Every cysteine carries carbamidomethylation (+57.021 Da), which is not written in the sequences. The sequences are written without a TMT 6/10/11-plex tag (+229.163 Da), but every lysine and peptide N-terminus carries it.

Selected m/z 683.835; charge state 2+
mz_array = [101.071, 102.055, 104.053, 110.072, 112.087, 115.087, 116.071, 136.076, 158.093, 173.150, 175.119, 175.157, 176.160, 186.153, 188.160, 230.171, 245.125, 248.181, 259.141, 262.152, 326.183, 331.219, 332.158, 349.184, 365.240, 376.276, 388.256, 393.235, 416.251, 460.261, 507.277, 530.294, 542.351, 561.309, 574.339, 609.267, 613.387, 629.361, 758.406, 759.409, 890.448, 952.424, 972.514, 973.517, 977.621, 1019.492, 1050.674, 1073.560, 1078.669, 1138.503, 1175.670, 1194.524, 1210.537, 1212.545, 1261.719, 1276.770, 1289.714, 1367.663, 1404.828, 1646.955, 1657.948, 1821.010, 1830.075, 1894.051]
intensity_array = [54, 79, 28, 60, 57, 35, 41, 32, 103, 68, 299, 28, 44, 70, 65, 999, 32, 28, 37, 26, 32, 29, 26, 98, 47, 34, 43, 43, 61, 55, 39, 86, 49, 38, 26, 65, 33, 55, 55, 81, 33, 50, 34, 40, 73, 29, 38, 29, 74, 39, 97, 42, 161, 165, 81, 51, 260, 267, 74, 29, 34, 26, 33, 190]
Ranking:
1. WNVEMESSR (prob. 99%)
Explained intensity: 41%; Protein match: Protein IWS1 homolog (IWS1, Q96ST2); Location: 768-776; Taxon: Homo sapiens; Measured neutral mass: 1365.655 Da
Ions assigned: 175.119 [y1 +R]; 262.152 [y2 +S]; 349.184 [y3 +S]; 609.267 [y5 +ME]; 416.251 [b1 +W]; 530.294 [b2 +N]; 629.361 [b3 +V]; 758.406 [b4 +E]; 158.093 [y1-NH3]; 245.125 [y2-NH3]; 332.158 [y3-NH3]; 388.256 [a1]; 102.055 [imm E]; 104.053 [imm M]; 112.087 [imm R-NH3]; 230.171 [cleaved tag]

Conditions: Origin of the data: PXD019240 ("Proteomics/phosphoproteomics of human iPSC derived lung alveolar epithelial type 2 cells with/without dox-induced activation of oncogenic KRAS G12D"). Material from Homo sapiens was analysed. Sample conditions: strain: iPSC line with NKX2-1 GFP and SFTPC tdTomato reporters; material: iPSC-derived alveolar epithelial type 2 cells; genotype: doxycycline-inducible KRAS G12D in AAVS1; extract: whole proteome; tmt mix: doxycycline vs vehicle. Protein cleavage by trypsin. Acquisition instrument: Q Exactive HF-X. Multiply charged fragments may be listed at their singly charged m/z, since the data were charge-deconvoluted.